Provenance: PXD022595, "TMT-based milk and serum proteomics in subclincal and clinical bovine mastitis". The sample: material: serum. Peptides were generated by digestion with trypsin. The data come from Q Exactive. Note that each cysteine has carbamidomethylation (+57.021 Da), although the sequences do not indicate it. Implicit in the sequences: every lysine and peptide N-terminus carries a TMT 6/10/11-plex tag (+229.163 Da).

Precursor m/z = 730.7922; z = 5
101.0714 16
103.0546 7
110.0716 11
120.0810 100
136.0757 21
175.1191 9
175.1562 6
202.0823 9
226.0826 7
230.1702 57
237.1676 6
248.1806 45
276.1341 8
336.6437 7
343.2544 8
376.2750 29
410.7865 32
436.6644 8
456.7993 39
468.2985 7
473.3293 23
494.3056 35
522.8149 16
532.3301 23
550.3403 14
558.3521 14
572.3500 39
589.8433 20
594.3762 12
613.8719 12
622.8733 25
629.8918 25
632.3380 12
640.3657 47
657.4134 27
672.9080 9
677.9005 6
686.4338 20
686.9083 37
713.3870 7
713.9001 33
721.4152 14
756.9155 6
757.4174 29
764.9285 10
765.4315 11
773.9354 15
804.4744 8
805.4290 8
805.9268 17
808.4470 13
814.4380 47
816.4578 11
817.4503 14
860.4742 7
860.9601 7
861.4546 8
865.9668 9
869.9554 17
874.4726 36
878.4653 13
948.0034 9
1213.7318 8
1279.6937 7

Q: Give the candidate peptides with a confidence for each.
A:
  WKVDGVTQSSSNFQNSFTDQDSKK, 0.99

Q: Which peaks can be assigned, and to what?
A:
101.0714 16 Imm-Q
103.0546 7 n/a
110.0716 11 n/a
120.0810 100 Imm-F
136.0757 21 n/a
175.1191 9 n/a
175.1562 6 n/a
202.0823 9 SN internal
226.0826 7 n/a
230.1702 57 cleaved tag
237.1676 6 n/a
248.1806 45 n/a
276.1341 8 FQ internal
336.6437 7 n/a
343.2544 8 n/a
376.2750 29 y1+
410.7865 32 y3++
436.6644 8 n/a
456.7993 39 n/a
468.2985 7 y4++
473.3293 23 n/a
494.3056 35 b4++
522.8149 16 b5++
532.3301 23 y5++
550.3403 14 n/a
558.3521 14 n/a
572.3500 39 b6++
589.8433 20 y6++
594.3762 12 n/a
613.8719 12 b7-H2O++
622.8733 25 b7++
629.8918 25 n/a
632.3380 12 n/a
640.3657 47 y7++
657.4134 27 n/a
672.9080 9 n/a
677.9005 6 b8-H2O++
686.4338 20 n/a
686.9083 37 b8++
713.3870 7 n/a
713.9001 33 y8++
721.4152 14 b9-H2O++
756.9155 6 n/a
757.4174 29 y9++
764.9285 10 b10-H2O++
765.4315 11 b10-H2O++ iso1
773.9354 15 b10++
804.4744 8 n/a
805.4290 8 y10-H2O++
805.9268 17 y10-NH3++
808.4470 13 b11-H2O++
814.4380 47 y10++
816.4578 11 n/a
817.4503 14 b11++
860.4742 7 n/a
860.9601 7 n/a
861.4546 8 n/a
865.9668 9 b12-NH3++
869.9554 17 y11-NH3++
874.4726 36 b12++
878.4653 13 y11++
948.0034 9 b13++
1213.7318 8 n/a
1279.6937 7 n/a

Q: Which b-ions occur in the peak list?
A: b4, b5, b6, b7, b8, b10, b11, b12 and b13.

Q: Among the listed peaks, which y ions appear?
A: y1, y3, y4, y5, y6, y7, y8, y9, y10 and y11.